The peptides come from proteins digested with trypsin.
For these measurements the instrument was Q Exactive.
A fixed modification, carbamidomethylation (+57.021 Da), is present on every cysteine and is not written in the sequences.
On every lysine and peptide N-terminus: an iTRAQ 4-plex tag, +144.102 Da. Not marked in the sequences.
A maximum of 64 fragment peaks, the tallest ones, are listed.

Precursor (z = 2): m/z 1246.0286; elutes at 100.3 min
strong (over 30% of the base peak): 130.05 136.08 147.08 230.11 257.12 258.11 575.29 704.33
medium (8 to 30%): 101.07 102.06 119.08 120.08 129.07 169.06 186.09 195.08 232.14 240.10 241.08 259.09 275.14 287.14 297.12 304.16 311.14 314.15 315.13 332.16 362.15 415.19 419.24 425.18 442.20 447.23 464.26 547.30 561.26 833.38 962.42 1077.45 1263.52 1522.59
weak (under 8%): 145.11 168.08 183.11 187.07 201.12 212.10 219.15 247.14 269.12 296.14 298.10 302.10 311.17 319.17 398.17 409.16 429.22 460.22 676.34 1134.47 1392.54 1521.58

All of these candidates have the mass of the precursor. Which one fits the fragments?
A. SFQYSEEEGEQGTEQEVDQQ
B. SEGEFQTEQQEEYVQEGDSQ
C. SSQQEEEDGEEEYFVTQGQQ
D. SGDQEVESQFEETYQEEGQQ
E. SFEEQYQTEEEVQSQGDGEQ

C, i.e. SSQQEEEDGEEEYFVTQGQQ.

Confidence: confident
Assignments:
| m/z | ion |
|---|---|
| 147.08 | y1 |
| 275.14 | y2 |
| 332.16 | y3 |
| 460.22 | y4 |
| 561.26 | y5 |
| 232.14 | b1 |
| 319.17 | b2 |
| 447.23 | b3 |
| 575.29 | b4 |
| 704.33 | b5 |
| 833.38 | b6 |
| 962.42 | b7 |
| 1077.45 | b8 |
| 1134.47 | b9 |
| 1263.52 | b10 |
| 1392.54 | b11 |
| 1521.58 | b12 |
| 129.07 | y1-H2O |
| 130.05 | y1-NH3 |
| 257.12 | y2-H2O |
| 258.11 | y2-NH3 |
| 314.15 | y3-H2O |
| 315.13 | y3-NH3 |
| 442.20 | y4-H2O |
| 429.22 | b3-H2O |
| 419.24 | a3 |
| 547.30 | a4 |
| 676.34 | a5 |
| 169.06 | int GE-H2O |
| 183.11 | int VT-H2O |
| 186.09 | int QG |
| 187.07 | int GE |
| 201.12 | int VT |
| 212.10 | int TQ-H2O |
| 219.15 | int FV-CO |
| 230.11 | int TQ |
| 241.08 | int EE-H2O |
| 247.14 | int FV |
| 259.09 | int EE |
| 269.12 | int TQG-H2O |
| 287.14 | int TQG |
| 302.10 | int EDG |
| 311.14 | int YF |
| 415.19 | int TQGQ |
| 101.07 | immonium Q |
| 102.06 | immonium E |
| 120.08 | immonium F |
| 136.08 | immonium Y |
| 145.11 | tag ion |
| 1522.59 | b12 iso1 |